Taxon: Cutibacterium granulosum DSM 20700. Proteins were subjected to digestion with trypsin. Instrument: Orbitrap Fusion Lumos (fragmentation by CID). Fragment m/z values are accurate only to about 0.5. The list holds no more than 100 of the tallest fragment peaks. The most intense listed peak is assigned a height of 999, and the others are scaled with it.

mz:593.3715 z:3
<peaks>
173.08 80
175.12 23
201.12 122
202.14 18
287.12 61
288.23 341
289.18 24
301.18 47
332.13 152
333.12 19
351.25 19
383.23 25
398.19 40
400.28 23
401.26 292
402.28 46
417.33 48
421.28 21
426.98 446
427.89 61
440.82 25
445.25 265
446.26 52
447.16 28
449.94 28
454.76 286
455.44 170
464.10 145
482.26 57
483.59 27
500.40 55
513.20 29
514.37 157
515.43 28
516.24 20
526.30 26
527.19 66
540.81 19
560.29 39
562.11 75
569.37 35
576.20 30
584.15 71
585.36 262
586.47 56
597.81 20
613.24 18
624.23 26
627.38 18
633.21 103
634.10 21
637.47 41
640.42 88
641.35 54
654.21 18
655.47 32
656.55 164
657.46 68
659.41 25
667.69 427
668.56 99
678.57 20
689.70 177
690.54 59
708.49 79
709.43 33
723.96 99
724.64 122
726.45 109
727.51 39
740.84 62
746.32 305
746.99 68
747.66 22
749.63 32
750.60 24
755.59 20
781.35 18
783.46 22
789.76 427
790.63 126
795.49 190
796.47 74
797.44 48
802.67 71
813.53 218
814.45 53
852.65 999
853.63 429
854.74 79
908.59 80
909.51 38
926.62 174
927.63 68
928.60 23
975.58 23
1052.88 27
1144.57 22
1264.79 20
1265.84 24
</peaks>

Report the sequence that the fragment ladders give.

The precursor appears at m/z 593.3715 with charge 3+; its neutral mass is 1777.093 Da.

y ladder as read from the C-terminus, with water plus a proton (19.018) as the base:
y1 175.12: +156.10 = R
y2 288.23: +113.11 = L/I
y3 401.26: +113.03 = L/I
y4 514.37: +113.11 = L/I
y5 585.36: +70.99 = A
y6 656.55: +71.19 = A
y7 755.59: +99.04 = V
y8 852.65: +97.06 = P
Difference between MH+ and the last y ion: 925.45 = a gap, not read here

The b-ion series, read from the N-terminus, with a start of 1.007 (one proton):
b2 201.12: +200.11 = possibly A + E, or L/I + S, or T + V
b3 332.13: +131.01 = M
b4 445.25: +113.12 = L/I
b6 655.47: +210.22 = possibly L/I + P
b7 726.45: +70.98 = A
b8 813.53: +87.08 = S
b9 926.62: +113.09 = L/I
b(n) 1264.79: +338.17 = a gap, not read here

Together the steps give (200.11 Da)ML(210.22 Da)ASLPVAALLLR, with each open stretch written as its mass. Mass does not tell L from I, so L stands for either.

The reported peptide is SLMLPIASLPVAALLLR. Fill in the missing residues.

200.11 Da is SL, whose residues add up to 200.116.
210.22 Da is PI, whose residues add up to 210.137.
Calculated mass 1777.090 Da; observed 1777.093 Da.

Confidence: confident, 99%
Labelled peaks: 173.08 a2; 175.12 y1; 201.12 b2; 288.23 y2; 332.13 b3; 401.26 y3; 402.28 y3 M+1; 426.98 y8^2; 445.25 b4; 446.26 b4 M+1; 454.76 b9-H2O^2; 464.10 b9^2; 514.37 y4; 515.43 y4 M+1; 585.36 y5; 586.47 y5 M+1; 633.21 b13^2; 655.47 b6; 656.55 y6; 657.46 y6 M+1; 667.69 y13^2; 689.70 b14^2; 723.96 y14^2; 726.45 b7; 727.51 b7 M+1; 746.32 b15^2; 755.59 y7; 789.76 y15^2; 795.49 b8-H2O; 796.47 b8-H2O M+1; 813.53 b8; 814.45 b8 M+1; 852.65 y8; 853.63 y8 M+1; 926.62 b9; 927.63 b9 M+1; 1264.79 b13